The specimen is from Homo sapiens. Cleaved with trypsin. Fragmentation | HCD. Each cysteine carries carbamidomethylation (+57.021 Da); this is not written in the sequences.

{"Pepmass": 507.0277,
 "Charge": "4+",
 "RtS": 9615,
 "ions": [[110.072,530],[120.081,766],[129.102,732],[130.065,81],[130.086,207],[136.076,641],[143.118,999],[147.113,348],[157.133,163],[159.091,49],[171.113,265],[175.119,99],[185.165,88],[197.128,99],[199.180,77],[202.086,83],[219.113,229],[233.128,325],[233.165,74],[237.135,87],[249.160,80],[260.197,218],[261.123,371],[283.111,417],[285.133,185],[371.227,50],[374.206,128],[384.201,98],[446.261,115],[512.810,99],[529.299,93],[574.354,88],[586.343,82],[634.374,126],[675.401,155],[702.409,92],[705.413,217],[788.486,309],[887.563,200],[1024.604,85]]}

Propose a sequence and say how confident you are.
GLM[+15.9949]YPYIFHVLTKGEIK
Posterior probability: 0.90
Could also be: GLMYPYIYHVLTKGEIK (0.10)
More than one peptide fits the precursor and some of the fragments.

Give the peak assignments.
110.072,immonium H
120.081,immonium F
129.102,y1-H2O
130.086,y1-NH3
136.076,immonium Y
143.118,a2
147.113,y1
171.113,b2
233.128,YP-CO internal
237.135,HV internal
260.197,y2
261.123,YP internal
285.133,FH internal
371.227,y3-H2O
374.206,PYI internal
384.201,FHV internal
446.261,y4
512.810,y9^2
574.354,y5
586.343,y10^2
634.374,y11-NH3^2
675.401,y6
788.486,y7
887.563,y8
1024.604,y9